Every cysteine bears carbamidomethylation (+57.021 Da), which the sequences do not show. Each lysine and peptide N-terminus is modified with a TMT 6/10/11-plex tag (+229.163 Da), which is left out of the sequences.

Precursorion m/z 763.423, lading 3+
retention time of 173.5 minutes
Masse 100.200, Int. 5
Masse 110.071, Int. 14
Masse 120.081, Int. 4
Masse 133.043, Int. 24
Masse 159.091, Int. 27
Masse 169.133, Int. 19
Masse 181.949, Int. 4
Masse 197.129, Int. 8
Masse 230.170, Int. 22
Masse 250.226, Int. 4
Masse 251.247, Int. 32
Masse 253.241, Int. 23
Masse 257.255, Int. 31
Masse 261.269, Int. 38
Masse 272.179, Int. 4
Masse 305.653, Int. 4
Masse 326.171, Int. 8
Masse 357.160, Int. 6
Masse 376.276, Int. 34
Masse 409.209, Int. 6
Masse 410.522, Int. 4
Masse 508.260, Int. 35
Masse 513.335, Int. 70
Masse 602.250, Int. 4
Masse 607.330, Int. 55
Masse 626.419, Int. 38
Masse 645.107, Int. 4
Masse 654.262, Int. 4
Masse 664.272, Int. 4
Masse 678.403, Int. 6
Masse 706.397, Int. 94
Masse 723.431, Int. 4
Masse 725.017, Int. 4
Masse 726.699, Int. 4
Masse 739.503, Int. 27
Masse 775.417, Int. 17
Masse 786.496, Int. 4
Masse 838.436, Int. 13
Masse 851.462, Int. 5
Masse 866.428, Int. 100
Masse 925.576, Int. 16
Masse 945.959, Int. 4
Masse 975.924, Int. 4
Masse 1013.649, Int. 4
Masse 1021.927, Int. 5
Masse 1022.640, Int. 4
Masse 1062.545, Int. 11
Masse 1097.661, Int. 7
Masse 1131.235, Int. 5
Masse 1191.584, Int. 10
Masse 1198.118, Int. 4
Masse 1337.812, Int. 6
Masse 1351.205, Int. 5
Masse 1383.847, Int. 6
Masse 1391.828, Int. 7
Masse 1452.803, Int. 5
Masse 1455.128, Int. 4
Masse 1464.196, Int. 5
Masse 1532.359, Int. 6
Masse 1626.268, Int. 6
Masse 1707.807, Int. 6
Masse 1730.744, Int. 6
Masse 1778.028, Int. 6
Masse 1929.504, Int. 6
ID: YDVVCPVETAWLLHK (0.99)
Elemental formula: C101[13C]8H168N22[15N]2O27S; Monoisotopic mass: 2287.2441 Da; Explained intensity: 67%; Source protein: Proline iminopeptidase (MGAL_10B006652, A0A8B6FIV8); Position in protein: 268-282; Precursor neutral mass: 2287.247 Da
Peaks accounted for:
m/z 110.071: imm(H)
m/z 133.043: imm(C(cam))
m/z 159.091: imm(W)
m/z 169.133: int(PV-28)
m/z 197.129: int(PV)
m/z 230.170: cleaved tag
m/z 326.171: int(PVE)
m/z 357.160: int(VCP)
m/z 376.276: y1
m/z 508.260: b2
m/z 513.335: y2
m/z 607.330: b3
m/z 626.419: y3
m/z 678.403: a4
m/z 706.397: b4
m/z 739.503: y4
m/z 838.436: a5
m/z 866.428: b5
m/z 925.576: y5
m/z 1062.545: b7
m/z 1097.661: y7
m/z 1191.584: b8

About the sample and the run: Sample origin: Mytilus galloprovincialis. The sample: run type: fraction series; material: gills; mixed conditions: control, solvent control (acetone) and TDCPP 10 µg/L at 7 and 28 days; extract: high pH reversed-phase peptide fraction; fraction: fraction 6. Digest: trypsin. Acquisition was done on LTQ Orbitrap Elite.